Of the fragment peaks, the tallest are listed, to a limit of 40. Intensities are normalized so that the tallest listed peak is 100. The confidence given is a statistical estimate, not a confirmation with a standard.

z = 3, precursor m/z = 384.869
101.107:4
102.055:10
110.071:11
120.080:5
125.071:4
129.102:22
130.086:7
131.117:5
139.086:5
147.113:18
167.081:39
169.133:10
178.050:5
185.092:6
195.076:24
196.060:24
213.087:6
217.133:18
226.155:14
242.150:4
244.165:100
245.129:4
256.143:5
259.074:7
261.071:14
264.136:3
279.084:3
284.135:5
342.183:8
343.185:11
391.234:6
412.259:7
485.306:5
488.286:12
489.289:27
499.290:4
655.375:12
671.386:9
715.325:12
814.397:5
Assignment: IQPVAW(diox)HNR
Estimated probability: 30%
Interpreted peaks:
101.107:4 = none
102.055:10 = none
110.071:11 = H immonium
120.080:5 = none
125.071:4 = none
129.102:22 = none
130.086:7 = none
131.117:5 = none
139.086:5 = none
147.113:18 = none
167.081:39 = none
169.133:10 = none
178.050:5 = none
185.092:6 = none
195.076:24 = none
196.060:24 = none
213.087:6 = none
217.133:18 = none
226.155:14 = none
242.150:4 = b2
244.165:100 = none
245.129:4 = none
256.143:5 = none
259.074:7 = none
261.071:14 = none
264.136:3 = none
279.084:3 = none
284.135:5 = none
342.183:8 = none
343.185:11 = none
391.234:6 = none
412.259:7 = none
485.306:5 = none
488.286:12 = none
489.289:27 = none
499.290:4 = none
655.375:12 = none
671.386:9 = none
715.325:12 = y5
814.397:5 = y6

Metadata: Digested with trypsin. The peptides were measured on Orbitrap Exploris 480.